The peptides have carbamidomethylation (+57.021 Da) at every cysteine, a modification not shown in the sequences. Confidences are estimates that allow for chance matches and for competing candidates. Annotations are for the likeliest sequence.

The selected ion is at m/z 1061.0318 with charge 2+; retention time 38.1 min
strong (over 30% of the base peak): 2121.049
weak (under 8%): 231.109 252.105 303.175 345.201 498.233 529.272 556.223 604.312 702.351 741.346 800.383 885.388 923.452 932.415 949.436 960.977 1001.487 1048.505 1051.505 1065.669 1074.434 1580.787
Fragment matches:
y9	1048.505
y4	529.272
y8	949.436
y8-NH3	932.415
y2	303.175
y6	741.346
Proposed sequence: VMLLSSAGQWVAHPDPEQR
Estimated confidence: probable
Mods: none; Chemical formula: C93H145N27O28S; Calculated monoisotopic mass: 2120.0473 Da; Mass error: +0.8 ppm; Intensity explained: 10%; Bonds covered: 5 of 18; Species: Caulobacter vibrioides

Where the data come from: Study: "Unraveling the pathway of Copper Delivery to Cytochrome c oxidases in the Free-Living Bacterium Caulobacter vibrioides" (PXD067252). Organism(s): Caulobacter vibrioides NA1000. Conditions of this sample: strain: NA1000; material: whole cells. Digest: trypsin. Instrument: timsTOF Pro.